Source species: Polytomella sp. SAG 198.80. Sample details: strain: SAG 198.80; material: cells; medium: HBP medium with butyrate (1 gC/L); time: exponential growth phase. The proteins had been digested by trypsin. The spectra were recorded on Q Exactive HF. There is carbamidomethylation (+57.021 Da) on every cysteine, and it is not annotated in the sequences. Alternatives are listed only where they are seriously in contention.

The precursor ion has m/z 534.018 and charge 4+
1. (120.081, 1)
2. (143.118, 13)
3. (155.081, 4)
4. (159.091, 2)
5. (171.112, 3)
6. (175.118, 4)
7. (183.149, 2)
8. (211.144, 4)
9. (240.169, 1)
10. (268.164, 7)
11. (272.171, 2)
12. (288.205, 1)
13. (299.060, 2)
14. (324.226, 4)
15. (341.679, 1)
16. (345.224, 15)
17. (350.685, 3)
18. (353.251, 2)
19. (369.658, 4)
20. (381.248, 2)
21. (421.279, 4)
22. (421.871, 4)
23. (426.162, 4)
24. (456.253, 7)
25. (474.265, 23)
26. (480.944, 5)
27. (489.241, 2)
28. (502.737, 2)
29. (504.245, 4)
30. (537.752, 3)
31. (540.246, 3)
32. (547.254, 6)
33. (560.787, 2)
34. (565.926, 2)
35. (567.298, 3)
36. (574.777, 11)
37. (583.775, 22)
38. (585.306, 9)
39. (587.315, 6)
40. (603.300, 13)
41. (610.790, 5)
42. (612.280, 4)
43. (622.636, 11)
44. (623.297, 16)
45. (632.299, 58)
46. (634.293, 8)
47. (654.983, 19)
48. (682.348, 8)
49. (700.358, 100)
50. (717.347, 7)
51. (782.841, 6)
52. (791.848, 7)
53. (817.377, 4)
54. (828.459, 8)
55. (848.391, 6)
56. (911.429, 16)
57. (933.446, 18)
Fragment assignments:
175.118	y1 +R
288.205	y2 +I
345.224	y3 +G
474.265	y4 +E
603.300	y5 +E
700.358	y6 +P
350.685	y6^2
540.246	y9^2 +LLD(ca)
583.775	y10^2 +S
634.293	y11^2 +T
791.848	y13^2 +WE
848.391	y14^2 +L
933.446	y16^2 +GL
171.112	b2 +GI
268.164	b3 +P
456.253	y4-H2O
585.306	y5-H2O
682.348	y6-H2O
341.679	y6-H2O^2
782.841	y13-H2O^2
143.118	a2
240.169	a3
155.081	int PG
183.149	int IP-CO
211.144	int IP
381.248	int IPGL
159.091	immonium W
Potential peptides:
1) GIPGLLWETSLLDPEEGIR with a calcium ion in place of two protons (+37.947 Da); the site is not settled (confidence 90%)
From protein: Citrate synthase (PPAR00522_LOCUS15355, A0A6U0X887) | Observed mass: 2132.043 Da